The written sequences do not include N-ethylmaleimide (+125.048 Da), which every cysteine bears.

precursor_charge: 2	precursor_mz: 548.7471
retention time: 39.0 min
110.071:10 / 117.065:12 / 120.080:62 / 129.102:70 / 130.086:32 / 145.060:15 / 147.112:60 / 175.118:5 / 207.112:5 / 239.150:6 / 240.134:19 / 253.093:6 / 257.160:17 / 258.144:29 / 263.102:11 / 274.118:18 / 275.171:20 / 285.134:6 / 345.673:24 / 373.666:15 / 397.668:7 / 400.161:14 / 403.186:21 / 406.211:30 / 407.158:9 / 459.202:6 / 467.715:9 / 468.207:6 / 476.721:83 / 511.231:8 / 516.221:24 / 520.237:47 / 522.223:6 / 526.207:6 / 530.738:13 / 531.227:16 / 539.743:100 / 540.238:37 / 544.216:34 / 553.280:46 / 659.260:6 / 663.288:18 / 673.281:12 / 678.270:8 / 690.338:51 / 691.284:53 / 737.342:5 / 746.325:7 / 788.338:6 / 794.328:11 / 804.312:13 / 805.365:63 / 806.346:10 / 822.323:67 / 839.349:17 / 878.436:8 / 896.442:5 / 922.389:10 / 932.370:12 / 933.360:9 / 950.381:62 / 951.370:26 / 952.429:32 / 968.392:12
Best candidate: GSFDHFMQK
Conf.: 99%
Also possible: n/a
Formula: C49H69N13O14S
Calculated mass: 1095.4808 Da
Mass error: -1.0 ppm
Intensity explained: 86%
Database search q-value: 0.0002
Measured neutral mass: 1095.480 Da
Residues the ladder does not order: none
Fragment assignments: 110.071 = immonium H, 117.065 = a2, 120.080 = immonium F, 129.102 = y1-H2O, 130.086 = y1-NH3, 145.060 = b2, 147.112 = y1, 253.093 = int(DH), 257.160 = y2-H2O, 258.144 = y2-NH3, 263.102 = int(FD), 274.118 = b3-H2O, 275.171 = y2, 285.134 = int(HF), 345.673 = y5^2, 400.161 = int(FDH), 403.186 = y6^2, 406.211 = y3, 407.158 = b4, 467.715 = y7-H2O^2, 468.207 = y7-NH3^2, 476.721 = y7^2, 511.231 = y8-H2O^2, 516.221 = a5, 520.237 = y8^2, 526.207 = b5-H2O, 539.743 = precursor-H2O^2, 540.238 = precursor-NH3^2, 544.216 = b5, 553.280 = y4, 663.288 = a6, 690.338 = y5, 691.284 = b6, 788.338 = y6-NH3, 794.328 = a7, 804.312 = b7-H2O, 805.365 = y6, 822.323 = b7, 922.389 = a8, 932.370 = b8-H2O, 933.360 = b8-NH3, 950.381 = b8, 952.429 = y7

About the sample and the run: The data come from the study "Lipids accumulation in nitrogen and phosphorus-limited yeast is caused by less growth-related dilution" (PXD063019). Species listed for the study: Yarrowia lipolytica and Rhodotorula toruloides. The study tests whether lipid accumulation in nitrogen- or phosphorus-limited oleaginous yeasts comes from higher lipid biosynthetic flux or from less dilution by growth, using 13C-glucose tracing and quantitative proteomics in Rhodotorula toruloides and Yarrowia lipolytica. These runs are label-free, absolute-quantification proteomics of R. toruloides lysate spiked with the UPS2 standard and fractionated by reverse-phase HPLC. Experimental condition: strain: IFO0880; material: cells; method: label-free data-dependent acquisition, Orbitrap Fusion Lumos. Digestion enzyme: trypsin. Fragmentation | HCD.